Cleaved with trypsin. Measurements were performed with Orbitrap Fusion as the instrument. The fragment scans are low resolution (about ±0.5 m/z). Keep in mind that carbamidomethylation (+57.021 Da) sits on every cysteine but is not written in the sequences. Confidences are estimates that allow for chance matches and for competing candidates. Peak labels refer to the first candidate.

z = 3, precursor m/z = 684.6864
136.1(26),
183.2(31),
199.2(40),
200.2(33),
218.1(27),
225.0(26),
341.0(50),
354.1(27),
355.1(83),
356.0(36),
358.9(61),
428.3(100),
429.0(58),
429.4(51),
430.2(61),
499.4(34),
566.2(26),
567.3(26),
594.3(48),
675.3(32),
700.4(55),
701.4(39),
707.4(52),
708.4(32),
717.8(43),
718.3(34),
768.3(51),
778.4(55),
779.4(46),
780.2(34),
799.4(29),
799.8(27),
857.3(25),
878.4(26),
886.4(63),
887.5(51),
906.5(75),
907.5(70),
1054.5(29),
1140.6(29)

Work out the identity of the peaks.
y2 +AK: 218.1
y4 +PL: 428.3
y5 +A: 499.4
y7 +SN: 700.4
y9 +GE: 886.4
b5: 594.3
b6 +L: 707.4
b6++: 354.1
b7 +A: 778.4
b8 +Q: 906.5
a5: 566.2
a8: 878.4

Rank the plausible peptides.
IVHDELAQIM(ox)GESNAPLAK
Probability: 99%

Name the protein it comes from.
Signal recognition particle protein (ffh, Q111T7), residues 77 to 95.

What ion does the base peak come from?
That's y4 at m/z 428.3, in other words the last 4 residues (PLAK), charge 1+.

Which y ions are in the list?
y2, y4, y5, y7 and y9.